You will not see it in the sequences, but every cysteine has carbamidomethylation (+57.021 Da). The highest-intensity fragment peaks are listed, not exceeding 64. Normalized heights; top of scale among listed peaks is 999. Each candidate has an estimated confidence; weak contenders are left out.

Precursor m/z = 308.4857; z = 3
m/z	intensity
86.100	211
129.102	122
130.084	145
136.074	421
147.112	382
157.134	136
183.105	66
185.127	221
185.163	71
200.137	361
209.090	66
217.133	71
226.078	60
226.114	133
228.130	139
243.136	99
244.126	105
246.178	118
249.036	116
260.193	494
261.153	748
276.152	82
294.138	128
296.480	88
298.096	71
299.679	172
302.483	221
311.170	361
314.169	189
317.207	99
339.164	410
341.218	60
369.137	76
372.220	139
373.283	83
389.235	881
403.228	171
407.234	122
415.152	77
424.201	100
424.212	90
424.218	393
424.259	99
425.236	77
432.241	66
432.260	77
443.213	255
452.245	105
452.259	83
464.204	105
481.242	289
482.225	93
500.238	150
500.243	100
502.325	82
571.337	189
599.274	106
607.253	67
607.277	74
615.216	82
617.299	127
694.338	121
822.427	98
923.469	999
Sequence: ALEEGYNK (firm)
Theoretical neutral mass: 922.4396 Da; Intensity explained: 33%; Cleavages seen: 6 of 7; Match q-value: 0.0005; Residues whose order the peaks leave open: A1-L2
Matched peaks: y1 +K at 147.11, y2 +N at 261.15, y3 +Y at 424.22, y4 +G at 481.24, b2 +AL at 185.13, b3 +E at 314.17, b4 +E at 443.21, b5 +G at 500.24, y1-H2O at 129.10, y1-NH3 at 130.08, y2-NH3 at 244.13, b5-H2O at 482.23, a2 at 157.13, precursor-H2O+++ at 302.48, imm(Y) at 136.07

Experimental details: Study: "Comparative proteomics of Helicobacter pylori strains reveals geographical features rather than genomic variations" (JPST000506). Experimental condition: organism: Helicobacter pylori. The sample was digested using trypsin.